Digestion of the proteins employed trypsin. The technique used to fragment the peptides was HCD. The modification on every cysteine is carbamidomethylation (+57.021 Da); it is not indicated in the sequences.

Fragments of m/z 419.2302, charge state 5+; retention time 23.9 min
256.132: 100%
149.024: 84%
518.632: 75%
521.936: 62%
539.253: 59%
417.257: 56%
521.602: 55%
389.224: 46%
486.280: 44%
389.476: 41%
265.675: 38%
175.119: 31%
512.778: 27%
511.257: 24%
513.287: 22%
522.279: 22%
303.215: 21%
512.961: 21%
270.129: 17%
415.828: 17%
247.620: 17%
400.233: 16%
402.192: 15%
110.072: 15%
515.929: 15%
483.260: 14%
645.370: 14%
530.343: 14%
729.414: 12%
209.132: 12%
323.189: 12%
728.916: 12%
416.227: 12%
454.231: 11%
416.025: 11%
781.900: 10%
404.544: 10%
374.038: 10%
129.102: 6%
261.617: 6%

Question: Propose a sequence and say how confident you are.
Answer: MRNHPPRKISTEDINKR
Confidence in the match: 99%

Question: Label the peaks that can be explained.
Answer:
y1	175.119
y2	303.215
y3	417.257
y3(2+)	209.132
y4	530.343
y4(2+)	265.675
y5	645.370
y5(2+)	323.189
y12(2+)	728.916
y12(3+)	486.280
y13(3+)	518.632
b3	402.192
b4	539.253
b4(2+)	270.129
b12(3+)	483.260
b13(2+)	781.900
b13(3+)	521.602
y3-17	400.233
b4-17(2+)	261.617
a4	511.257
precursor-17(5+)	415.828
imm H	110.072
precursor-17(5+) isotope	416.025
precursor-17(5+) 2nd isotope	416.227
b13(3+) isotope	521.936
y12(2+) isotope	729.414

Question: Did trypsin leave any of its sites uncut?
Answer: Number missed: 4, directly after R2, R7, K8 and K16.